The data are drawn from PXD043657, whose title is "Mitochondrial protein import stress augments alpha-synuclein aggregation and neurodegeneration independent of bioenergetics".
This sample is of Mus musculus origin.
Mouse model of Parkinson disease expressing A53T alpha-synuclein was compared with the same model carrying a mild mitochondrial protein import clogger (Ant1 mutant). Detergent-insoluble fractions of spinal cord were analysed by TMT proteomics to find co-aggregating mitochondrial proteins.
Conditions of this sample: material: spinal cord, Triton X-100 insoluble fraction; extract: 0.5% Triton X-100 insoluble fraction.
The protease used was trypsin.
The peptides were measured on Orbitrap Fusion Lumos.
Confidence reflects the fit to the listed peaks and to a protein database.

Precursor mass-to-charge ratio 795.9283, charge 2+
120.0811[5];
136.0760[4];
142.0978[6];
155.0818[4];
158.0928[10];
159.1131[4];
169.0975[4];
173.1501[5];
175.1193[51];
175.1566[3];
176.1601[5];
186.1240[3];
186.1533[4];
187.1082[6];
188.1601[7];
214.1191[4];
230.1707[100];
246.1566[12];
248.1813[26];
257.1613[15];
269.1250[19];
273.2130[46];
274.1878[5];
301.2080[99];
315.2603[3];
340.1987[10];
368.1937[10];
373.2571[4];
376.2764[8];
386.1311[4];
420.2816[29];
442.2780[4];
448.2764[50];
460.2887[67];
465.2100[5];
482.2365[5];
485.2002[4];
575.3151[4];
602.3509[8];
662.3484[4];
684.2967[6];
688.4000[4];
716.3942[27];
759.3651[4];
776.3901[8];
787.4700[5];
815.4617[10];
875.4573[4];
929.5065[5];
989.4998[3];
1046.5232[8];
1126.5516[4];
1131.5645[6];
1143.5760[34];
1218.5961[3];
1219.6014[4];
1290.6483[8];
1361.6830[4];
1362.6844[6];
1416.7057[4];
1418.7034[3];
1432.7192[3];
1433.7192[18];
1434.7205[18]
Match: [TMT6plex]-AFPGNVNSDSVVR
ID confidence: very strong
Formula: C66[13C]4H112N19[15N]O22; Mass error: +3.5 ppm; Intensity explained: 81%; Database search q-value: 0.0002; From protein: Contactin associated protein-like 2 (Cntnap2, E9QNF7); Protein positions: 135-147; Specificity: one end was not made by the enzyme; Order not fixed by the main ion series: none
Peaks accounted for:
mz,ion
230.1707,tag ion
301.2080,b1
460.2887,y4
175.1193,y1
448.2764,b2
273.2130,a1
1143.5760,y11
420.2816,a2
716.3942,b5
269.1250,int. PGN
257.1613,y2-NH3
815.4617,b6
158.0928,y1-NH3
368.1937,int. PGNV
1290.6483,y12
1046.5232,y10
776.3901,y7
602.3509,b4
187.1082,int. SV
1131.5645,b9
787.4700,a6
929.5065,b7
120.0811,imm(F)
482.2365,int. PGNVN
274.1878,y2
759.3651,y7-NH3
155.0818,int. PG
1126.5516,y11-NH3
214.1191,int. NV
875.4573,y8
575.3151,y5
373.2571,y3
442.2780,y4-H2O
169.0975,int. SV-H2O
662.3484,y6
159.1131,int. SV-CO
1219.6014,b10 isotope
688.4000,a5
989.4998,y9
1218.5961,b10
186.1240,int. NV-CO